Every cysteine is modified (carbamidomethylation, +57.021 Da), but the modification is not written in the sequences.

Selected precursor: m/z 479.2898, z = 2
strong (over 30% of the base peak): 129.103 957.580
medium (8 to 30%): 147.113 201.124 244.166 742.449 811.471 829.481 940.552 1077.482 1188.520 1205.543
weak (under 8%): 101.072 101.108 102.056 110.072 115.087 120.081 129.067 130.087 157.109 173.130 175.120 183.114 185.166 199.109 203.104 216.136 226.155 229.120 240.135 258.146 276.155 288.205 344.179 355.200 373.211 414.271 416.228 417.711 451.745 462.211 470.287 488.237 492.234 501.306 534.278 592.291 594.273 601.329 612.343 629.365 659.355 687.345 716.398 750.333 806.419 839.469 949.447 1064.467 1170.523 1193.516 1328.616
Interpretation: KSIQSGPLK [0.99]
Modifications: none
Chemical formula: C42H76N12O13
Monoisotopic mass: 956.5655 Da
Precursor mass error: -0.5 ppm
Backbone bonds with an ion: 7 of 8
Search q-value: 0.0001
Protein's organism: Homo sapiens
Precursor neutral mass: 956.565 Da
Order taken from the database: P7-L8
Labelled peaks:
147.11	y1
414.27	y4
501.31	y5
629.37	y6
742.45	y7
829.48	y8
216.14	b2
601.33	b6
811.47	b8
129.10	y1-H2O
130.09	y1-NH3
612.34	y6-NH3
199.11	b2-NH3
101.11	a1
470.29	p-H2O^2+
957.58	p
355.20	int. SGPL
101.07	Q immonium

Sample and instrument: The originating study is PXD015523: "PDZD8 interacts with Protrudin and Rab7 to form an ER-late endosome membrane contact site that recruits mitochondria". Species of origin: Homo sapiens. Sample details: strain: HCT116; material: cells; treatment: DSP crosslinking; extract: immunoprecipitation, on-bead tryptic digest. The protease used was trypsin. Instrument for these spectra: Q Exactive Plus. Multiply charged fragments may be listed at their singly charged m/z, since the data were charge-deconvoluted.